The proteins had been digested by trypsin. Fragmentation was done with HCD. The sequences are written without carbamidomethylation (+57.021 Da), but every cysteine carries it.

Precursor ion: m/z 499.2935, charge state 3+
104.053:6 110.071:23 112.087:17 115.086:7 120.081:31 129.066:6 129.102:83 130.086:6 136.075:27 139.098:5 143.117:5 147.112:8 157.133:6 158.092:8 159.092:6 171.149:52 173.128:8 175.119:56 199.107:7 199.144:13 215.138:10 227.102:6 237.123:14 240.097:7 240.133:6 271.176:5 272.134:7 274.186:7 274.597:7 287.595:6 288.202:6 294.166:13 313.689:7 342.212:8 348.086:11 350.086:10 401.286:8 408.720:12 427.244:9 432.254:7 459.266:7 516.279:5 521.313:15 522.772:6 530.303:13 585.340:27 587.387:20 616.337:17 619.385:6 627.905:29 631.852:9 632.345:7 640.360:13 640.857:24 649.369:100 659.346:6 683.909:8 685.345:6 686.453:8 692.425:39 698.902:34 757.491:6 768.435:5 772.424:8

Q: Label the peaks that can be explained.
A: 175.119 is y1+, 459.266 is y4+, 530.303 is y5+, 659.346 is y6+, 772.424 is y7+, 521.313 is y9++, 585.340 is y10++, 649.369 is y11++, 698.902 is y12++, 199.144 is b2+, 158.092 is y1-NH3+, 272.134 is y2-NH3+, 640.360 is y11-H2O++, 640.857 is y11-NH3++, 171.149 is a2+, 112.087 is R-NH3 immonium

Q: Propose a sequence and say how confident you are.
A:
1) VVQQLRLEAGLNR, 99%

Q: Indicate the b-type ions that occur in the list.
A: b2.

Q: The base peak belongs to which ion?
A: m/z 649.369 is assigned as y11++, that is, the last 11 residues (QQLRLEAGLNR), charge 2+.